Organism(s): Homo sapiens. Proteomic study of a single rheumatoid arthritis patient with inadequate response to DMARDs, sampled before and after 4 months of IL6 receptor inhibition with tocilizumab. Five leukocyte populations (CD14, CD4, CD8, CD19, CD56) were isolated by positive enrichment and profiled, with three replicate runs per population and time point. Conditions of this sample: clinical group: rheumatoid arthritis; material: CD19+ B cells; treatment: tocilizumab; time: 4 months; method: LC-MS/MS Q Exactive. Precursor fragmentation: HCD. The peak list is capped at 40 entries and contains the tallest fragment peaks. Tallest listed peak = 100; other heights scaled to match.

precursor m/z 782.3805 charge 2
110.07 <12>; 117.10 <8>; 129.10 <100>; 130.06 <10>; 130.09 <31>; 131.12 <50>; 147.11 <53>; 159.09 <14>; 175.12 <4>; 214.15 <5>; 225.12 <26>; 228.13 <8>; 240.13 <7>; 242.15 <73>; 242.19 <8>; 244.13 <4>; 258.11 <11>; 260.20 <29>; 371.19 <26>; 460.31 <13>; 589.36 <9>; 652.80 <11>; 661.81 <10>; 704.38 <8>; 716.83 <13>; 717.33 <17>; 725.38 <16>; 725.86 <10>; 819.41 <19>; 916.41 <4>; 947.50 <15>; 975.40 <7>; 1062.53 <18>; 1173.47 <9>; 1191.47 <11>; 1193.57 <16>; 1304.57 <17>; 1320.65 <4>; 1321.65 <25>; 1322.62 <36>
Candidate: LQEMDKDDESLIK
Assignment confidence: 99%
PTMs: none; Calculated mass: 1562.7498 Da; Precursor mass error: -2.1 ppm
What each peak is: 129.10 -> y1-H2O | 130.09 -> y1-NH3 | 147.11 -> y1 | 214.15 -> a2 | 225.12 -> b2-NH3 | 242.15 -> b2 | 242.19 -> y2-H2O | 244.13 -> int. DK | 258.11 -> int. QE | 260.20 -> y2 | 371.19 -> b3 | 460.31 -> y4 | 589.36 -> y5 | 652.80 -> y11-H2O++ | 661.81 -> y11++ | 704.38 -> y6 | 716.83 -> y12-H2O++ | 717.33 -> y12-NH3++ | 819.41 -> y7 | 947.50 -> y8 | 975.40 -> b8 | 1062.53 -> y9 | 1173.47 -> b10-H2O | 1191.47 -> b10 | 1193.57 -> y10 | 1304.57 -> b11 | 1322.62 -> y11